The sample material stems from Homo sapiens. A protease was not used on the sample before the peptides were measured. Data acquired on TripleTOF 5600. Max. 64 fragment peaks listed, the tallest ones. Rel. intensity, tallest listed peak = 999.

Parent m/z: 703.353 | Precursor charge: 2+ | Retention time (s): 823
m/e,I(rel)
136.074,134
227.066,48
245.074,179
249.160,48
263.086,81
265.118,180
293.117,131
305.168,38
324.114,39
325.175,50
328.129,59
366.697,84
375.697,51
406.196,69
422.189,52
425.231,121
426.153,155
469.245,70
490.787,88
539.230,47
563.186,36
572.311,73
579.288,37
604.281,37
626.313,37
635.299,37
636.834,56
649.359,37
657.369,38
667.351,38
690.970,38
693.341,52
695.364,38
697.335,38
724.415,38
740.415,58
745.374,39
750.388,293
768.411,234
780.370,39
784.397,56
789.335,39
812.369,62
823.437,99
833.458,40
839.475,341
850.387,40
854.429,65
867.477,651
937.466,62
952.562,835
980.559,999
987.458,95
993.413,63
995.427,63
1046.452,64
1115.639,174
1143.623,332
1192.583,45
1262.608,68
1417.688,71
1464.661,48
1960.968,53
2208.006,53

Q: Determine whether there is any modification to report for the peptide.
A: No modification to report.

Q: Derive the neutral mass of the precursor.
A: Multiplying (m/z − 1.00728) by 2 gives a neutral mass of 1404.691 Da.

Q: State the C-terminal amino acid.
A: The residue is aspartate (D).

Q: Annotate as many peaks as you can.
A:
y2: 263.086
y3: 426.153
y4: 539.230
y8: 937.466
b5: 469.245
b7: 667.351
b8: 768.411
b9: 867.477
b10: 980.559
b10^2+: 490.787
b11: 1143.623
b11^2+: 572.311
b12^2+: 636.834
y2-18: 245.074
b7-18: 649.359
b7-18^2+: 325.175
b8-18: 750.388
b8-18^2+: 375.697
b9-18^2+: 425.231
a8: 740.415
a9: 839.475
a10: 952.562
a11: 1115.639
int. YE-28: 265.118
int. YE: 293.117
int. IYE: 406.196
immonium Y: 136.074

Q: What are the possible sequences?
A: RPGSAPTTVIYED - confident

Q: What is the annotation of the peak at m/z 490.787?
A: The signal at m/z 490.787 corresponds to b10^2+, namely the first 10 residues (RPGSAPTTVI), charge 2+.